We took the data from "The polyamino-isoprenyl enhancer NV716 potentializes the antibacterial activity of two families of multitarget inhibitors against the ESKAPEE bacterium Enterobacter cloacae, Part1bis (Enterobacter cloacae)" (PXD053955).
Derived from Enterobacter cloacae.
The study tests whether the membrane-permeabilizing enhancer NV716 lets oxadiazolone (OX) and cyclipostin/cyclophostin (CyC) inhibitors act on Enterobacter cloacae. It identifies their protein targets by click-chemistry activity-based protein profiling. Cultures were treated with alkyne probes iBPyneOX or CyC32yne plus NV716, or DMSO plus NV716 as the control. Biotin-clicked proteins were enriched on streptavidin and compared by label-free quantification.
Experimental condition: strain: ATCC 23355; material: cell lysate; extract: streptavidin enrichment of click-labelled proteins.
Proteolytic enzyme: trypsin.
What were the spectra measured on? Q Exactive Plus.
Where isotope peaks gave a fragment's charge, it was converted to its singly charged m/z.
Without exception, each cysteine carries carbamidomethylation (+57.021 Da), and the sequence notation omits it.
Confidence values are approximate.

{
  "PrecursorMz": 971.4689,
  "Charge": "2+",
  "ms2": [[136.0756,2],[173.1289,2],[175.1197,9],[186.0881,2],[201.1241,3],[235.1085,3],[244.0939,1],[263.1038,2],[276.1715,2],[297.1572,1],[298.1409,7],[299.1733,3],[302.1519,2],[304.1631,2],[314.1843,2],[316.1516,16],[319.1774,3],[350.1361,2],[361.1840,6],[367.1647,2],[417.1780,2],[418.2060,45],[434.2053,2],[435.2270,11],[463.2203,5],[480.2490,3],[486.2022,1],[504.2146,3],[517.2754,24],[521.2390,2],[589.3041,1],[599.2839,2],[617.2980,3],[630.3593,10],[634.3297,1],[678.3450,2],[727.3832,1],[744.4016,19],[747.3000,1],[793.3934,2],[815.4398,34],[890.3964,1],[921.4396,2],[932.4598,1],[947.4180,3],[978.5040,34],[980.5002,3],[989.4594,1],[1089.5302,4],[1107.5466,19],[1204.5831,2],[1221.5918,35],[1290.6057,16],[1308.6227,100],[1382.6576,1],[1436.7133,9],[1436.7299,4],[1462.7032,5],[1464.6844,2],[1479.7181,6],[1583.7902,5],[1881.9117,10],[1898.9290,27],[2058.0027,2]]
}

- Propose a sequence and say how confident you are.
  LSDFK[Carbamyl]SNEYANLVGGER (90%)

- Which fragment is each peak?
  y12 = 1308.62, y4 = 418.21, y11 = 1221.59, y9 = 978.50, y8 = 815.44, y5 = 517.28, y7 = 744.40, y10 = 1107.55, b3 = 316.15, y12-H2O = 1290.61, a4 = 435.23, y6 = 630.36, y1 = 175.12, b3-H2O = 298.14, y13 = 1479.72, y3 = 361.18, y13-NH3 = 1462.70, b4 = 463.22, y10-H2O = 1089.53, b5-NH3 = 617.30, int(FK[Carbamyl]) = 319.18, int(ANL) = 299.17, b8-NH3 = 947.42, b2 = 201.12, int(YA) = 235.11, int(SDFK[Carbamyl]) = 521.24, imm Y = 136.08, int(AN) = 186.09, int(SDF) = 350.14, y2 = 304.16, a2 = 173.13, int(DFK[Carbamyl]) = 434.21, int(DF) = 263.10, y7-NH3 = 727.38, int(NE) = 244.09

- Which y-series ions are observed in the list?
  y1, y2, y3, y4, y5, y6, y7, y8, y9, y10, y11, y12 and y13.